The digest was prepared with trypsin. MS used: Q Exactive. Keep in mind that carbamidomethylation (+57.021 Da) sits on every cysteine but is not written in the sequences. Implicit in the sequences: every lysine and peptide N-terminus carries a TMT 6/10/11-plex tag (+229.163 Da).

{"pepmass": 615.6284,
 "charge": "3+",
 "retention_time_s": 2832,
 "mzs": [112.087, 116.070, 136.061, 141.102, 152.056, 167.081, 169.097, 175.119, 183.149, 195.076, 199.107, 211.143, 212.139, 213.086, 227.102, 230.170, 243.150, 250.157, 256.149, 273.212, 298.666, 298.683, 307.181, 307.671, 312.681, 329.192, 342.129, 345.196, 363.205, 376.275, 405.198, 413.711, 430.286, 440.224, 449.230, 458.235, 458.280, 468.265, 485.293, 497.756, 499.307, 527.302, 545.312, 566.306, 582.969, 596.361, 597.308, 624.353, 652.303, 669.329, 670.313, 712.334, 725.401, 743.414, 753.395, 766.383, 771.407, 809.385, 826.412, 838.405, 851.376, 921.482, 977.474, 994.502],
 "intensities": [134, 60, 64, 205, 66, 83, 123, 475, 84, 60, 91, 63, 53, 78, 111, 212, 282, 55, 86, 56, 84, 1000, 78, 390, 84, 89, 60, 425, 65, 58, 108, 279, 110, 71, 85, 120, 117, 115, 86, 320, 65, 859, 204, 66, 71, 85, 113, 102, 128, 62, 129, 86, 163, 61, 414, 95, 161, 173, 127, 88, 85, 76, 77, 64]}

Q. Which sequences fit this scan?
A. DLS[Phospho]PEPAPDEGPRR (0.99)

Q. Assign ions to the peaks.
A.
- R-NH3 immonium, 112.087
- internal PA-CO, 141.102
- internal PA, 169.097
- y1, 175.119
- internal PE-CO, 199.107
- internal PD, 213.086
- internal PE, 227.102
- tag ion, 230.170
- y4++, 243.150
- y5-H2O++, 298.666
- y5++, 307.671
- internal PDE, 342.129
- b1, 345.196
- y7-NH3++, 405.198
- y7++, 413.711
- a2, 430.286
- y8-H2O++, 440.224
- y8++, 449.230
- b2, 458.280
- y4-NH3, 468.265
- y4, 485.293
- y9++, 497.756
- b3-H3PO4, 527.302
- p-H3PO4+++, 582.969
- y5-NH3, 597.308
- b4-H3PO4, 624.353
- internal PDEGPR, 652.303
- y6-NH3, 712.334
- b5-H3PO4, 753.395
- y7-NH3, 809.385
- y7, 826.412
- b5, 851.376
- b7-H3PO4, 921.482
- y9-NH3, 977.474
- y9, 994.502

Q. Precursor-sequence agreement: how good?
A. Expected m/z 615.6296; deviation -1.9 ppm.